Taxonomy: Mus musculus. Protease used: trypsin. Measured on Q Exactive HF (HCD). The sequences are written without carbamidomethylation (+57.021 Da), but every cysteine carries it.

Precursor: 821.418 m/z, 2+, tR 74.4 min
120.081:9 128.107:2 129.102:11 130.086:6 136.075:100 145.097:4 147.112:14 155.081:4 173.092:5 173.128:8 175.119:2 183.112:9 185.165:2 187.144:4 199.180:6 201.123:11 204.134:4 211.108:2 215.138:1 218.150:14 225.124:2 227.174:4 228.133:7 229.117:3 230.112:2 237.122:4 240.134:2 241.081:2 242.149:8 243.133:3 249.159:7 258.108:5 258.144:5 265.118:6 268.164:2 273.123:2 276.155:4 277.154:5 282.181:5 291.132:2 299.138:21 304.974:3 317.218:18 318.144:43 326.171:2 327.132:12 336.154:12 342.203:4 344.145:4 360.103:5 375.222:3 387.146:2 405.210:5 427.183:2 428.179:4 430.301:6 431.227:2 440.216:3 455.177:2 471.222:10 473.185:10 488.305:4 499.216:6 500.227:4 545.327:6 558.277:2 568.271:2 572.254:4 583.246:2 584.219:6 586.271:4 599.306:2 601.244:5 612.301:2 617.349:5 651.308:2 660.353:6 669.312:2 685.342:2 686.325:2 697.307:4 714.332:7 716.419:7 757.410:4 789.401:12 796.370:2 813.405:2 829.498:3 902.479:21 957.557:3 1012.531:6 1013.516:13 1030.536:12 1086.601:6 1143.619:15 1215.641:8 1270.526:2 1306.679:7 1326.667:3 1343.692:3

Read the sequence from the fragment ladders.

With m/z 821.418 and charge 2+, the precursor has a neutral mass of 1640.821 Da.

Start at 19.018 (water plus a proton) and follow the y series from the C-terminus:
y1 147.112: +128.094 = K
y2 218.150: +71.038 = A
y3 317.218: +99.068 = V
y4 430.301: +113.083 = L/I
y5 545.327: +115.026 = D
y6 660.353: +115.026 = D
y7 789.401: +129.048 = E
y8 902.479: +113.078 = L/I
y9 1030.536: +128.057 = Q
y10 1143.619: +113.083 = L/I
y11 1306.679: +163.060 = Y
The whole peptide (MH+) lies 335.15 above the last y ion, matching an open gap

b ladder as read from the N-terminus, with a proton (1.007) as the base:
b2 173.092: +172.085 = a gap that may be A + T (this step gives no order)
b3 336.154: +163.062 = Y
b4 499.216: +163.062 = Y
b5 612.301: +113.085 = L/I

Result: <172.085>YYLQLEDDLVAK, incomplete where a mass is shown. Each L may be isoleucine.

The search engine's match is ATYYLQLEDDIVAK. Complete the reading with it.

Gap 172.085 -> AT (172.085)
Calculated mass 1640.830 Da; observed 1640.821 Da.

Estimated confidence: high
Assignments:
m/z 147.112: y1
m/z 218.150: y2
m/z 317.218: y3
m/z 430.301: y4
m/z 545.327: y5
m/z 660.353: y6
m/z 789.401: y7
m/z 902.479: y8
m/z 1030.536: y9
m/z 1143.619: y10
m/z 1306.679: y11
m/z 173.092: b2
m/z 336.154: b3
m/z 499.216: b4
m/z 612.301: b5
m/z 129.102: y1-H2O
m/z 130.086: y1-NH3
m/z 201.123: y2-NH3
m/z 1012.531: y9-H2O
m/z 1013.516: y9-NH3
m/z 155.081: b2-H2O
m/z 318.144: b3-H2O
m/z 145.097: a2
m/z 471.222: a4
m/z 215.138: int LE-CO
m/z 225.124: int LE-H2O
m/z 229.117: int DI
m/z 237.122: int TY-CO
m/z 242.149: int LQ
m/z 243.133: int LE
m/z 249.159: int YL-CO
m/z 265.118: int TY
m/z 277.154: int YL
m/z 299.138: int YY-CO
m/z 327.132: int YY
m/z 344.145: int DDI
m/z 360.103: int EDD
m/z 405.210: int YLQ
m/z 428.179: int TYY
m/z 440.216: int YYL
m/z 473.185: int LEDD
m/z 568.271: int YYLQ
m/z 136.075: immonium Y
Probable co-eluting peptide: VTVQEEQIVELVEK/2 at m/z 821.94, with y2 276.155, y3 375.222, y4 488.305, y5 617.349, y6 716.419, y7 829.498, y8 957.557, y9 1086.601, y10 1215.641, y11 1343.692